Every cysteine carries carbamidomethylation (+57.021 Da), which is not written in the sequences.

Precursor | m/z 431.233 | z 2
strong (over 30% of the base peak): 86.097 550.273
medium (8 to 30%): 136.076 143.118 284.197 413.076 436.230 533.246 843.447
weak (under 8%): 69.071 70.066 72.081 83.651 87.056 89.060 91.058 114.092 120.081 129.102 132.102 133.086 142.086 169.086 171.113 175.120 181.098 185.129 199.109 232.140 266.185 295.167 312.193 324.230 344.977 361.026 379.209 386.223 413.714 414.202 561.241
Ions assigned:
* 86.097 = immonium L/I
* 550.273 = y4
* 436.230 = y3
* 533.246 = y4-17
* 284.197 = a3
* 120.081 = immonium F
* 181.098 = int(PT-18)
* 175.120 = y1
* 312.193 = b3
* 199.109 = int(PT)
* 171.113 = int(PT-28)
* 70.066 = immonium P
* 87.056 = immonium N
First choice: IPTNNFR
Confidence in the match: about even
Observed mass: 860.451 Da

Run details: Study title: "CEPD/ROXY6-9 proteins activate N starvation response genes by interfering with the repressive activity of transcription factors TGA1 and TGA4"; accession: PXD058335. In terms of species, the sample is from Arabidopsis thaliana. The sample: strain: Col-0; material: root; treatment: biotin 150 µM, 1 h; extract: streptavidin pull-down of biotinylated proteins. The digestion used trypsin. Data were collected on Q Exactive HF. Where isotope peaks gave a fragment's charge, it was converted to its singly charged m/z.